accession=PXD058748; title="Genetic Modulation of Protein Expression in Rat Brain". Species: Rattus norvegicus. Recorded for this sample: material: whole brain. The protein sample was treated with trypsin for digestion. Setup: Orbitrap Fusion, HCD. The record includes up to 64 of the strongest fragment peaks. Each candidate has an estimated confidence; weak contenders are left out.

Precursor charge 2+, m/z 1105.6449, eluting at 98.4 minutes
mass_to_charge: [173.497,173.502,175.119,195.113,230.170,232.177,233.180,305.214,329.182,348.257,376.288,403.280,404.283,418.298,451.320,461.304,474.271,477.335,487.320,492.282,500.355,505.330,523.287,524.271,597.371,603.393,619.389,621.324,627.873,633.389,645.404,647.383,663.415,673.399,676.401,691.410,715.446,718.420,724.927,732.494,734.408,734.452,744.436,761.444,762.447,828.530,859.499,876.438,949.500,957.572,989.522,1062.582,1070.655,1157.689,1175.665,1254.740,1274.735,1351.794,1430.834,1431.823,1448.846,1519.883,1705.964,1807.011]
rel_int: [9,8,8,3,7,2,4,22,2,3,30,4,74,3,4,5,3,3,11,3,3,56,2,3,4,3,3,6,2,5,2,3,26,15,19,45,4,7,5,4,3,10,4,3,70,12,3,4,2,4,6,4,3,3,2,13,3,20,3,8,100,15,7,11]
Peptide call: [TMTpro]-VTWAPPPSIELTNLLVR
ID confidence: 99%
Intensity explained: 85%; From protein: Fibronectin (Fn1, P04937); Location: 1375-1391; Taxon: Rattus norvegicus; Measured neutral mass: 2209.275 Da; Order taken from the database: T12-N13, L14-V16
Assignments: y1 175.119, y4 500.355, y6 715.446, y7 828.530, y8 957.572, y9 1070.655, y10 1157.689, y11 1254.740, y11^2+ 627.873, y12 1351.794, y12^2+ 676.401, y13 1448.846, y13^2+ 724.927, y14 1519.883, y15 1705.964, y16 1807.011, b1 404.283, b2 505.330, b3 691.410, b4 762.447, b5 859.499, y5-17 597.371, y13-18 1430.834, y13-17 1431.823, b2-18 487.320, b3-18 673.399, b4-18 744.436, a1 376.288, a2 477.335, a3 663.415, a4 734.452, internal PP 195.113, internal LTN 329.182, internal PPPSI 492.282, internal PPSIE 524.271, internal PPPSIE 621.324, whole tag 305.214